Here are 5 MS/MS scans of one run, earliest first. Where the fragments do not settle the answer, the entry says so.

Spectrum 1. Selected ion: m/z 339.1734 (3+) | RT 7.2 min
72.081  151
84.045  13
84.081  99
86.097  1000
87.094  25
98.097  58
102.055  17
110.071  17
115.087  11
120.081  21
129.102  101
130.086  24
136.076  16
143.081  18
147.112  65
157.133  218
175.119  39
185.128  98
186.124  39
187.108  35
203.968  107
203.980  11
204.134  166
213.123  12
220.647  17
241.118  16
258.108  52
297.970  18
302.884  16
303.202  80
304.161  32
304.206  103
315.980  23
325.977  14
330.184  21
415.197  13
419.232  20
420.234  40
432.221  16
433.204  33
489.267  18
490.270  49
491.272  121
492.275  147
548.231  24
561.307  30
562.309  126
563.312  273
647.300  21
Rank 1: (+26)-VDKVDEER, unlikely
Annotated peaks: 72.081 [imm V], 84.081 [imm K-NH3], 98.097 [a1], 175.119 [y1], 433.204 [y3], 304.161 [y2], 548.231 [y4], 647.300 [y5], 102.055 [imm E], 241.118 [b2], 84.045 [imm E-H2O], 415.197 [y3-H2O], 213.123 [a2]

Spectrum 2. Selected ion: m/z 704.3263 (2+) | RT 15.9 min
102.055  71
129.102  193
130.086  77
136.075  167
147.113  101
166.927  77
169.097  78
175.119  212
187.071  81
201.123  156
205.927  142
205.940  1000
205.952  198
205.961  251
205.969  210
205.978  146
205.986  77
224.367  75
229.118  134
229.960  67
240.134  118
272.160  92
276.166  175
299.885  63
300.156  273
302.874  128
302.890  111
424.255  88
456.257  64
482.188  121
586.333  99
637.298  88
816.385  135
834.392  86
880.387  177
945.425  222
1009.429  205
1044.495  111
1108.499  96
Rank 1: ADIVENQ(deam)VM(ox)DTR, possible or ADIVEN(deam)QVM(ox)DTR, possible
Annotated peaks for the leading candidate: 300.156 [b3], 945.425 [y8-CH4SO], 175.119 [y1], 1009.429 [y8], 880.387 [y7], 276.166 [y2], 816.385 [y7-CH4SO], 1044.495 [y9-CH4SO], 1108.499 [y9], 272.160 [a3], 637.298 [y5], 187.071 [b2], 102.055 [imm E]

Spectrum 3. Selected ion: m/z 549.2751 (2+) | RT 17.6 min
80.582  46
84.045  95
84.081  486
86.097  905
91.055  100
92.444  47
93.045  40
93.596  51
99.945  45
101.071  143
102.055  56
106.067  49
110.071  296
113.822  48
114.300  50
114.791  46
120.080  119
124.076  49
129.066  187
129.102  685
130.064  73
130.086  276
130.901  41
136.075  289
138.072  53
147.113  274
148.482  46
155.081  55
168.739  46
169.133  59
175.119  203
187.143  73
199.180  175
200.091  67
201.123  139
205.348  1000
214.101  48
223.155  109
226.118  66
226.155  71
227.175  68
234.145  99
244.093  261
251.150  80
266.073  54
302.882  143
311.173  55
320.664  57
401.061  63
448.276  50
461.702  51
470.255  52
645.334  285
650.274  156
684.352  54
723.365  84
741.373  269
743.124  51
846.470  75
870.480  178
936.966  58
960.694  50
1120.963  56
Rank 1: AGDLGVDLTSK with a sodium ion in place of a proton (+21.982 Da); the site is not settled, probable
Annotated peaks: 86.097 [imm L/I], 129.102 [y1-H2O], 84.081 [imm K-NH3], 130.086 [y1-NH3], 147.113 [y1], 741.373 [y7], 244.093 [b3], 129.066 [b2], 650.274 [b7], 101.071 [a2], 234.145 [y2], 723.365 [y7-H2O], 684.352 [y6], 448.276 [y4]

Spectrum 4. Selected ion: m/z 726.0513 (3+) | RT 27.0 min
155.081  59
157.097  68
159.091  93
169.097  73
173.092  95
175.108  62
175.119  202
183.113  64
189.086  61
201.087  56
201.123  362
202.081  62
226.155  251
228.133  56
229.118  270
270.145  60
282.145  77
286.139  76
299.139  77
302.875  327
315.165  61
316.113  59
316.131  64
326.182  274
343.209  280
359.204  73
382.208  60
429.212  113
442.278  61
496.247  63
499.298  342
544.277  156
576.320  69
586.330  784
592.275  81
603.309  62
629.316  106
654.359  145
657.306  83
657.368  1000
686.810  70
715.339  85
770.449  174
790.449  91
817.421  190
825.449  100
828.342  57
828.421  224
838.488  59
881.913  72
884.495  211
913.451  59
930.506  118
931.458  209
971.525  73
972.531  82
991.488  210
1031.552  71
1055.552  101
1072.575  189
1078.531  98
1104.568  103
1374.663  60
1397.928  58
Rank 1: SSPKPW(diox)IYLTSNLASGVPAR, probable
Annotated peaks: 657.368 [y7], 586.330 [y6], 499.298 [y5], 343.209 [y3], 326.182 [y3-NH3], 226.155 [internal PK], 828.421 [b7], 884.495 [y9], 991.488 [b8], 175.119 [y1], 817.421 [internal PKPW(diox)IY], 1072.575 [y11], 770.449 [y8], 544.277 [b9-NH3++], 654.359 [internal PKPW(diox)I], 429.212 [internal PW(diox)I], 1104.568 [b9], 1055.552 [y11-NH3], 159.091 [imm W], 715.339 [b6], 972.531 [y10 isotope], 592.275 [internal PW(diox)IY], 169.097 [internal PA], 971.525 [y10], 157.097 [internal GV], 316.131 [internal PW(diox)], 496.247 [b8++], 603.309 [b10++], 202.081 [internal SN], 189.086 [internal TS], 442.278 [y4], 315.165 [internal SNL], 382.208 [b4-H2O], 228.133 [internal NL]

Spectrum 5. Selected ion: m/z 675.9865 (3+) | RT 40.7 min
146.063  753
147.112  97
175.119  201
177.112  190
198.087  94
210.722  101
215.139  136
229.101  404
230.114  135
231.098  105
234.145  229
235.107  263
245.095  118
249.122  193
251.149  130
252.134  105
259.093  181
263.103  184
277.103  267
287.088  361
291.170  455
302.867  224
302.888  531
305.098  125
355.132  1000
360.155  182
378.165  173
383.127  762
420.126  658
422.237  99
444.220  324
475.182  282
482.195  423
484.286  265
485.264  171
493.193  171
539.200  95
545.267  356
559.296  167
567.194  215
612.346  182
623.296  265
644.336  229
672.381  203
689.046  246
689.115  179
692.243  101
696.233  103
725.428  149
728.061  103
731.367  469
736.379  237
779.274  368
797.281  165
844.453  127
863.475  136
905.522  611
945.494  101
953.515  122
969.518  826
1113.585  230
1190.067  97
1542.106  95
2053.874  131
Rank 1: (ac)-MMDFETFLPM(ox)LQHISK, likely or (ac)-MMDFETFLP(ox)MLQHISK, unlikely
Annotated peaks for the leading candidate: 969.518 [y8], 146.063 [a1], 420.126 [b3], 905.522 [y8-CH4SO], 779.274 [b6-H2O], 287.088 [b2-H2O], 277.103 [a2], 484.286 [y4], 623.296 [internal PM(ox)LQH], 736.379 [internal PM(ox)LQHI], 234.145 [y2], 567.194 [b4], 612.346 [y5], 360.155 [internal FET-H2O], 378.165 [internal FET], 493.193 [internal DFET], 485.264 [y8++], 797.281 [b6], 725.428 [y6], 305.098 [b2], 696.233 [b5], 147.112 [y1], 539.200 [a4]

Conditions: The sample analysed here came from Mus musculus. Experimental condition: genotype: wild type; treatment: IgG control pull-down. The proteins underwent trypsin digestion. The spectra come from Q Exactive, and fragmentation was by HCD.